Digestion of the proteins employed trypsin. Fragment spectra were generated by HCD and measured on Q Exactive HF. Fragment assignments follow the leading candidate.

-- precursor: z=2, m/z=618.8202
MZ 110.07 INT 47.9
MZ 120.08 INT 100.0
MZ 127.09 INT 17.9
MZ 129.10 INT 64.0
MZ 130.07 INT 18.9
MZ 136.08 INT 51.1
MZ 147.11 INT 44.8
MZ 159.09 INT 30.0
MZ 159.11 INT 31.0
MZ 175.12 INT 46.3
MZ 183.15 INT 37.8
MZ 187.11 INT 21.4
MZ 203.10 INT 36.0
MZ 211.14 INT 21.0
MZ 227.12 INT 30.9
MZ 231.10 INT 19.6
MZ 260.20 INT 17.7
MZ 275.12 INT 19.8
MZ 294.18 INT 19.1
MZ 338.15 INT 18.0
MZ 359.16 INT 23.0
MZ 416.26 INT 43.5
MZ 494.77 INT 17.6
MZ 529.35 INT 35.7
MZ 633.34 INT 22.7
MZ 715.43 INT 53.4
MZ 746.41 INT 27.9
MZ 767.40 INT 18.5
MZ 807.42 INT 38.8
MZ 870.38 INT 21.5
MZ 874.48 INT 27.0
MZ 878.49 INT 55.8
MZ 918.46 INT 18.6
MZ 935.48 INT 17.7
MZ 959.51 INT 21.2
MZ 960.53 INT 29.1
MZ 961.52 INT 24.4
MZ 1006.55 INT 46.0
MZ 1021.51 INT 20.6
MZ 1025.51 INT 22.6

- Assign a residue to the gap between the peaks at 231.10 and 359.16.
  Observed 128.06, residue mass 128.06, matched to glutamine (Q).

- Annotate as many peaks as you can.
  y1 +R 175.12 | y4 +GLA 416.26 | y5 +I 529.35 | y6 +W 715.43 | y7 +Y 878.49 | y8 +Q 1006.55 | b2 +TE 231.10 | b3 +Q 359.16 | a2 203.10 | imm(Y) 136.08 | imm(W) 159.09

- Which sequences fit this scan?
  TEQYWIGLAR (confidence 0.99)

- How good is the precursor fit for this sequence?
  The calculated m/z is 618.8222, so the error is -3.3 ppm.

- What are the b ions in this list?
  b2 and b3.

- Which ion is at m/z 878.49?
  mz=878.49; ion=y7; description=the last 7 residues (YWIGLAR), charge 1+

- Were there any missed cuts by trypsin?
  No missed cleavages.